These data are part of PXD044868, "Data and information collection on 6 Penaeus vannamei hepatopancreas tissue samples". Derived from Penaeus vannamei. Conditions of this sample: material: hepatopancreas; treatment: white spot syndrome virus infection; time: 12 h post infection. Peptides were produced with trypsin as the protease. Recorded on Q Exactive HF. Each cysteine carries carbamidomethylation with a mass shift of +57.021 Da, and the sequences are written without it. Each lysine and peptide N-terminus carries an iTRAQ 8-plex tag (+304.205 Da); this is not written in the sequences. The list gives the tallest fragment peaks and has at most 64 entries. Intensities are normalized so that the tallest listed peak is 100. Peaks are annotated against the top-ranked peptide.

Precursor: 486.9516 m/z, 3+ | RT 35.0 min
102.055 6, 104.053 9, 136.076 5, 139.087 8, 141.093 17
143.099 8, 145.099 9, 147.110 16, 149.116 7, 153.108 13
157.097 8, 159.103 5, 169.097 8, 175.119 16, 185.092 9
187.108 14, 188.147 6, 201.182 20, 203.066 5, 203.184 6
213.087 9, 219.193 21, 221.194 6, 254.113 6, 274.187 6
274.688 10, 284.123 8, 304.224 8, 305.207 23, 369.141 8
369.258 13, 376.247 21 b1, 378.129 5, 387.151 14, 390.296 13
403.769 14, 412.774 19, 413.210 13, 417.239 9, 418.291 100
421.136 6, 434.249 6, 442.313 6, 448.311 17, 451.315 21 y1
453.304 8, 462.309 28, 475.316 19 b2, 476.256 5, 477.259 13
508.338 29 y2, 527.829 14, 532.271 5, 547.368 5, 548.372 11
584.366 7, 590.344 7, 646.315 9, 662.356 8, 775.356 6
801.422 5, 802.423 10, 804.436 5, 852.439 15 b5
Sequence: AVFDDVGK
Assignment confidence: 90%
Lower-ranked matches: none
Chemical formula: C52[13C]14H107N15[15N]2O19
Mass error: -0.7 ppm
Intensity explained: 13%
Cleavages seen: 5 of 7
Protein's organism: Penaeus vannamei